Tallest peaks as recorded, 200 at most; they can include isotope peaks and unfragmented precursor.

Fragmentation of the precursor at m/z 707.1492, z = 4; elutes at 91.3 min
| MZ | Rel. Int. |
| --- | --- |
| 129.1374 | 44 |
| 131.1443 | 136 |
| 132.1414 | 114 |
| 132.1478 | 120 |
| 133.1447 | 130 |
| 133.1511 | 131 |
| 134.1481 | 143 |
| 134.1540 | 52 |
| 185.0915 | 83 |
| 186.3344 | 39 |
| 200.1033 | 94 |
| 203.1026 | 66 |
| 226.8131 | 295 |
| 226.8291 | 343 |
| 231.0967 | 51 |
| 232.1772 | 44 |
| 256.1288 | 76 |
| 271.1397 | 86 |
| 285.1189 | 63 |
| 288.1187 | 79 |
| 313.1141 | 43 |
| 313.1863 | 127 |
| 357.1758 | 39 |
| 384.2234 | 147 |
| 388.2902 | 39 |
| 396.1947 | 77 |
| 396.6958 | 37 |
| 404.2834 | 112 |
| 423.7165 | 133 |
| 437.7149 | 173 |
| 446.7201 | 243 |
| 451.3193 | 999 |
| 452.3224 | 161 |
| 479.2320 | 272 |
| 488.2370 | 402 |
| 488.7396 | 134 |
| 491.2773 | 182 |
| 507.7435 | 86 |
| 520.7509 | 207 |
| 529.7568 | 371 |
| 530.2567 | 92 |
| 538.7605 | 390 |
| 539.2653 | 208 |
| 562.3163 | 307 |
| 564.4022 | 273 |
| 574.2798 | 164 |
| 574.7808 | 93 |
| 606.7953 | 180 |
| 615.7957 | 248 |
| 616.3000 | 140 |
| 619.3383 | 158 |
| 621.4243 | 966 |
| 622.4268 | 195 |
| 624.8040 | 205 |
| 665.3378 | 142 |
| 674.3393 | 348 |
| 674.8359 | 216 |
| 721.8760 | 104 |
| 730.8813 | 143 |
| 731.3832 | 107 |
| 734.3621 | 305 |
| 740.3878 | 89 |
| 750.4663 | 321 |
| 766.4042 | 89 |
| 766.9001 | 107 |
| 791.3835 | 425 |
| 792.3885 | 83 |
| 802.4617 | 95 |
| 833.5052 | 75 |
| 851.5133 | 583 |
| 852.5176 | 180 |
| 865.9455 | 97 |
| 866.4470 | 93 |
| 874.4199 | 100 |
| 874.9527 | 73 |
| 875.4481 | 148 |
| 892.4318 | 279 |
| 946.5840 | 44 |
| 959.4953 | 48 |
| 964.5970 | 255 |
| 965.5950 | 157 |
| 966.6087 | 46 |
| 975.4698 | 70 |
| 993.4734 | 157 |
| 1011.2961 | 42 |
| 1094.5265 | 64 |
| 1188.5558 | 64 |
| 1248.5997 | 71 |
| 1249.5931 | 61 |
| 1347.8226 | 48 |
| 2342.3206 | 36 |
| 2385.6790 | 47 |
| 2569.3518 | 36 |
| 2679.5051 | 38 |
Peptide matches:
- (+304.21)-DAAGDGTTTATVLAQAIITEGLK(+304.21) [99%]
Bond coverage: 15 of 22
Measured neutral mass: 2824.568 Da
Cleavage: one end was not made by the enzyme
Residues whose order the peaks leave open: D1-A2, A10-L13, A14-I17
Marked peaks:
reporter ion: 129.1374
reporter ion: 131.1443
reporter ion: 132.1414
reporter ion: 132.1478
reporter ion: 133.1447
reporter ion: 133.1511
reporter ion: 134.1481
reporter ion: 134.1540
internal-TT-H2O: 185.0915
internal-AQ: 200.1033
internal-TT: 203.1026
internal-TE: 231.0967
internal-AQA: 271.1397
internal-TEG: 288.1187
internal-LAQ: 313.1863
internal-LAQA: 384.2234
y1: 451.3193
y1 13C: 452.3224
b2: 491.2773
b3: 562.3163
y2: 564.4022
b4: 619.3383
y3: 621.4243
y3 13C: 622.4268
b5: 734.3621
y4: 750.4663
b6: 791.3835
b6 13C: 792.3885
y5-H2O: 833.5052
y5: 851.5133
y5 13C: 852.5176
b7-H2O: 874.4199
b7: 892.4318
y6-H2O: 946.5840
y6: 964.5970
y6 13C: 965.5950
b8-H2O: 975.4698
b8: 993.4734
b9: 1094.5265
b11-H2O: 1248.5997
b11-H2O 13C: 1249.5931
y10: 1347.8226

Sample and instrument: Proteins were proteolysed with trypsin. Acquisition was done on Orbitrap Fusion Lumos.